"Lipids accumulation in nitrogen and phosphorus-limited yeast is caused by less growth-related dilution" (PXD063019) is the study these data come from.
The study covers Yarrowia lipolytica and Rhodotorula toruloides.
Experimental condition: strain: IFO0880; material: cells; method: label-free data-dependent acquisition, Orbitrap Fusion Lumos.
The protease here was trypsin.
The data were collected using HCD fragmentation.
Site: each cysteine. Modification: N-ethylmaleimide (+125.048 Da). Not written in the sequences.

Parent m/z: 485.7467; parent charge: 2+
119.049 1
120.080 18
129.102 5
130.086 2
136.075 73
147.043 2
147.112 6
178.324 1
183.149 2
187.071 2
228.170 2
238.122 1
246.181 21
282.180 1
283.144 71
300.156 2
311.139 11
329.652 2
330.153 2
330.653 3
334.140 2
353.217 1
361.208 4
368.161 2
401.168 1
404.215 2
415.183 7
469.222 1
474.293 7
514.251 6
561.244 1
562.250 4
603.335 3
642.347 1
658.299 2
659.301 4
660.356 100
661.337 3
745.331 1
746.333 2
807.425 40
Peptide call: YFGELDVK, 99%
Elemental formula: C46H67N9O14
Calculated mass: 969.4807 Da
Error: -2.0 ppm
Explained intensity: 90%
Cleavages seen: 7 of 7
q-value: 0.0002
Measured neutral mass: 969.479 Da
Order not fixed by the main ion series: none
Peak identities:
119.049 1 unassigned
120.080 18 imm F
129.102 5 y1-H2O
130.086 2 y1-NH3
136.075 73 imm Y
147.043 2 unassigned
147.112 6 y1
178.324 1 unassigned
183.149 2 unassigned
187.071 2 internal-GE
228.170 2 y2-H2O
238.122 1 unassigned
246.181 21 y2
282.180 1 unassigned
283.144 71 a2
300.156 2 internal-GEL
311.139 11 b2
329.652 2 unassigned
330.153 2 unassigned
330.653 3 unassigned
334.140 2 internal-FGE
353.217 1 unassigned
361.208 4 y3
368.161 2 b3
401.168 1 unassigned
404.215 2 y7++
415.183 7 internal-GELD
469.222 1 unassigned
474.293 7 y4
514.251 6 unassigned
561.244 1 unassigned
562.250 4 unassigned
603.335 3 y5
642.347 1 y6-H2O
658.299 2 unassigned
659.301 4 unassigned
660.356 100 y6
661.337 3 unassigned
745.331 1 unassigned
746.333 2 unassigned
807.425 40 y7